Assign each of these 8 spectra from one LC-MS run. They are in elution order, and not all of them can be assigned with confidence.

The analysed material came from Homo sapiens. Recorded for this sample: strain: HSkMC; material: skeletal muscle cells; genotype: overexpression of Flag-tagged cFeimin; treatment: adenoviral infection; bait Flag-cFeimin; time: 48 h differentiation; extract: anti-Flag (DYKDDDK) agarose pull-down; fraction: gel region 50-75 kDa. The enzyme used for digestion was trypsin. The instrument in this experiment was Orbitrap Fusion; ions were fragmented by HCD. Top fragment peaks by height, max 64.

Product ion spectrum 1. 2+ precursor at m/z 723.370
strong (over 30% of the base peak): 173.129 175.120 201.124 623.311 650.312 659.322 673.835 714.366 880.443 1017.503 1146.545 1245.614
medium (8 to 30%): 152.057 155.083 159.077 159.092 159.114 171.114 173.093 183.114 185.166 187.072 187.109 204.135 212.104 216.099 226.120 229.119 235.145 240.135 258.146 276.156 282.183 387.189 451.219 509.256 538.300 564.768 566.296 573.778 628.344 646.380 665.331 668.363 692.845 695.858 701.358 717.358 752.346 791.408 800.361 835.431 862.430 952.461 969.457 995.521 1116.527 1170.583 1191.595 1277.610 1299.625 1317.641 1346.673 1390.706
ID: unassigned
Precursor neutral mass: 1444.725 Da

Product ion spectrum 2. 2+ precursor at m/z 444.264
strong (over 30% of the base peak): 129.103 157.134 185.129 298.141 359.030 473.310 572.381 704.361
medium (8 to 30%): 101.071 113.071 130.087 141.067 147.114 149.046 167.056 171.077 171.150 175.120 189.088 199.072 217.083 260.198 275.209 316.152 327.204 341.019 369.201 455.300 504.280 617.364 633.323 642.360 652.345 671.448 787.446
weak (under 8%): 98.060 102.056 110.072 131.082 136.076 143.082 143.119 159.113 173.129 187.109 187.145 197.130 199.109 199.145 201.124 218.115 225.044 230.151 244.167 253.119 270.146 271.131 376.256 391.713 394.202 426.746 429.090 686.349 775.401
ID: N[Deamidated]TVVPTKK - 98%
Intensity explained: 35% | Species: Homo sapiens | Precursor neutral mass: 886.513 Da
Fragment matches: y4+ = 473.31, y5+ = 572.38, y1-H2O+ = 129.10, b3-H2O+ = 298.14, y6+ = 671.45, y1+ = 147.11, b2+ = 217.08, a2+ = 189.09, b3+ = 316.15, int. PTK = 327.20, y1-NH3+ = 130.09, y4-H2O+ = 455.30, b2-H2O+ = 199.07, y2+ = 275.21, y3+ = 376.26

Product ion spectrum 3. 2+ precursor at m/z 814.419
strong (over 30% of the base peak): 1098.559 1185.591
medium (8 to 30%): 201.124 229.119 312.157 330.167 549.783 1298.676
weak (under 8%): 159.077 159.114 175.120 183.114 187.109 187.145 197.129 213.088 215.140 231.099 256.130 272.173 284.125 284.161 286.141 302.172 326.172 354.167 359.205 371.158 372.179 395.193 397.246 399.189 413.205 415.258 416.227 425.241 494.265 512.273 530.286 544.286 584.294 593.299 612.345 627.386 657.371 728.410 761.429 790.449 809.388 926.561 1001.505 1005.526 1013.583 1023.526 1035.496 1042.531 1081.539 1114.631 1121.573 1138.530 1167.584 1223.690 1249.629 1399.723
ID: VETLSPE[Carbamidomethyl]SALQGSPR - 75%
Precursor neutral mass: 1626.823 Da
Fragment matches: y10+ = 1098.56, y11+ = 1185.59, y10++ = 549.78, b3+ = 330.17, b2+ = 229.12, b3-H2O+ = 312.16, a2+ = 201.12, y12+ = 1298.68, y13+ = 1399.72, int. TL-CO = 187.15, y4+ = 416.23, int. TL = 215.14, y9+ = 1001.51, y1+ = 175.12, y11++ = 593.30, y5+ = 544.29, y7+ = 728.41, y6+ = 657.37, y2+ = 272.17, a3+ = 302.17, b4-H2O+ = 425.24, b5-H2O+ = 512.27, int. ET-H2O = 213.09, int. SA = 159.08, int. ET = 231.10, int. PE[Carbamidomethyl] = 284.13, y10-NH3+ = 1081.54, int. PE[Carbamidomethyl]-CO = 256.13, b5+ = 530.29, y11-H2O+ = 1167.58, y11-H2O++ = 584.29, int. SPE[Carbamidomethyl] = 371.16, int. TL-H2O = 197.13, y3+ = 359.21

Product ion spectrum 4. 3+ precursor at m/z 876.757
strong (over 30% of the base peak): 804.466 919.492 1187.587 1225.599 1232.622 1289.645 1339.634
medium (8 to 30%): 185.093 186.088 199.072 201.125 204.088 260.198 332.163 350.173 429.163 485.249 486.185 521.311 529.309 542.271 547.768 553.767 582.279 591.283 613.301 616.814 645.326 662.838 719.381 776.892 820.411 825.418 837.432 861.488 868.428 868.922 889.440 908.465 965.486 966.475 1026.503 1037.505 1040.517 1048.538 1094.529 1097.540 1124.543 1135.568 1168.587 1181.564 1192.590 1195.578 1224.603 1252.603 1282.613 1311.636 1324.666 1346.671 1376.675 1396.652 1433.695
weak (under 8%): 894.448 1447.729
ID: [Carbamidomethyl]-AGEARPGPTAESASGPSEDPSVNFLK - 35%; else AGE[Carbamidomethyl]ARPGPTAESASGPSEDPSVNFLK - 10%; else AGEARPGPTAE[Carbamidomethyl]SASGPSEDPSVNFLK - 5%
Too few site-determining ions to place the modification firmly.
Precursor neutral mass: 2627.249 Da
Fragment matches, taking the likeliest candidate: y7+ = 804.47, y12+ = 1289.65, y11+ = 1232.62, b14+ = 1339.63, y8+ = 919.49, b15+ = 1396.65, b5+ = 542.27, y11++ = 616.81, y13+ = 1376.68, y12++ = 645.33, y4+ = 521.31, b11+ = 1094.53, b13+ = 1252.60, b12-H2O++ = 582.28, y10+ = 1135.57, b11++ = 547.77, int. PSED = 429.16, b10+ = 965.49, y9+ = 1048.54, int. PS = 185.09, b12+ = 1181.56, a13+ = 1224.60, y2+ = 260.20, a14+ = 1311.64, b2+ = 186.09, b12++ = 591.28, b9+ = 894.45

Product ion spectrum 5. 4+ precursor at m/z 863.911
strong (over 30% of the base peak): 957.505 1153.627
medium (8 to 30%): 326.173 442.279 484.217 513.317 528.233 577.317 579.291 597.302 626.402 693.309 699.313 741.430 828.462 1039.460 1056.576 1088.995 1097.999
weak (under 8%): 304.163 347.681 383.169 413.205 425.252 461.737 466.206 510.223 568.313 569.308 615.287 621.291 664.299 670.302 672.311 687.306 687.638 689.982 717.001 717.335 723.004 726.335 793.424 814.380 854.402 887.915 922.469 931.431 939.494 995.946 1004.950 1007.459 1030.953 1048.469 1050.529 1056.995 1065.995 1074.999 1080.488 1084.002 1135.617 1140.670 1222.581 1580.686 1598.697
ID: no reliable match
Precursor neutral mass: 3451.615 Da

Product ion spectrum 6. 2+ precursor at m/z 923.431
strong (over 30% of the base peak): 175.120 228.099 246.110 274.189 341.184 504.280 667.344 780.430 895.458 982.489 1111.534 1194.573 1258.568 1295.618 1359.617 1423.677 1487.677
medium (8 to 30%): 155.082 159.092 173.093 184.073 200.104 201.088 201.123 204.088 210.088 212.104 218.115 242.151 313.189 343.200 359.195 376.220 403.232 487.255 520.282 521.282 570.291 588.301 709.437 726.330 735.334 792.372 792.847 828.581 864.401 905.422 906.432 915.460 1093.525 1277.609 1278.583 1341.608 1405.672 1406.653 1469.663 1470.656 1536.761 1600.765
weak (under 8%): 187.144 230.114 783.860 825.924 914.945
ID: [Carbamidomethyl]-STLQTM[Oxidation]ESDIYTEVR - 70%
Precursor neutral mass: 1844.847 Da
Fragment matches: b2-H2O+ = 228.10, y11-CH4SO+ = 1295.62, y11+ = 1359.62, y9+ = 1111.53, y5+ = 667.34, y8+ = 982.49, b2+ = 246.11, y10+ = 1258.57, y10-CH4SO+ = 1194.57, b3-H2O+ = 341.18, y12+ = 1487.68, y6+ = 780.43, y1+ = 175.12, y12-CH4SO+ = 1423.68, y2+ = 274.19, y7+ = 895.46, y4+ = 504.28, y12-NH3+ = 1470.66, b6+ = 735.33, int. LQ = 242.15, b3+ = 359.20, y13-CH4SO+ = 1536.76, y13+ = 1600.77, b4+ = 487.26, a2+ = 218.12, y3+ = 403.23, b5-H2O+ = 570.29, b5+ = 588.30, int. TLQ = 343.20, y9-H2O+ = 1093.53, y12-H2O+ = 1469.66, int. QT-H2O = 212.10, y11-H2O+ = 1341.61, y13-NH3++ = 792.37, int. QT = 230.11

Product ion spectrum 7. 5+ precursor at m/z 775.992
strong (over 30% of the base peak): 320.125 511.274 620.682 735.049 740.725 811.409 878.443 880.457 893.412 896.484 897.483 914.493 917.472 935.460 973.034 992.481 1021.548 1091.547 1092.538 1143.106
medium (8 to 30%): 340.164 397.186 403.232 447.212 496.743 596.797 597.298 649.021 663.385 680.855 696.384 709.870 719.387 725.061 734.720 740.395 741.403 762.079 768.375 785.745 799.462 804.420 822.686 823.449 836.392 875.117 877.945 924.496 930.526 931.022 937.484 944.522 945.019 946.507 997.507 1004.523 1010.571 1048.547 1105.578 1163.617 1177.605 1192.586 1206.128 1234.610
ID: GDFFPPERPQQLPH[Carbamidomethyl]GLGGIGMGLGPGGQPIDANHLNK - 20%; else GDFFPPE[Carbamidomethyl]RPQQLPHGLGGIGMGLGPGGQPIDANHLNK - 5%
Too few site-determining ions to place the modification firmly.
Precursor neutral mass: 3874.924 Da
Fragment matches, taking the likeliest candidate: y9+ = 1021.55, y7+ = 811.41, b3+ = 320.13, y9++ = 511.27, y8+ = 924.50, y6+ = 696.38, y13++ = 680.86, int. PGGQ = 340.16, b16++ = 937.48, y9-NH3+ = 1004.52

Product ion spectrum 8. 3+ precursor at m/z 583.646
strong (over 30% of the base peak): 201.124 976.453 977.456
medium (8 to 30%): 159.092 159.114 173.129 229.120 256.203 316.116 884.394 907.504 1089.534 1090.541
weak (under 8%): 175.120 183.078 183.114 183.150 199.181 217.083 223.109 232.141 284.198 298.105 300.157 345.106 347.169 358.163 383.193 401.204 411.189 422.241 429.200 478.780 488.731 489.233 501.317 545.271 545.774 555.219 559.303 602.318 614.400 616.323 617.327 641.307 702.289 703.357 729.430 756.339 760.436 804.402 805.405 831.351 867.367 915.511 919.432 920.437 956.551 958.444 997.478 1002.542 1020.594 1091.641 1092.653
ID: SINDN[Deamidated]IAIFTEVQKR - 55%; else SIN[Deamidated]DNIAIFTEVQKR - 25%; else SINDNIAIFTEVQKR as its M+1 isotope - 15%
Species: Homo sapiens | Precursor neutral mass: 1747.916 Da
Fragment matches, taking the likeliest candidate: b2+ = 201.12, b10+ = 1090.54, a2+ = 173.13, y7+ = 907.50, int. N[Deamidated]IA = 300.16, b2-H2O+ = 183.11, y8+ = 1020.59, y6+ = 760.44, y1+ = 175.12, int. NDN[Deamidated] = 345.11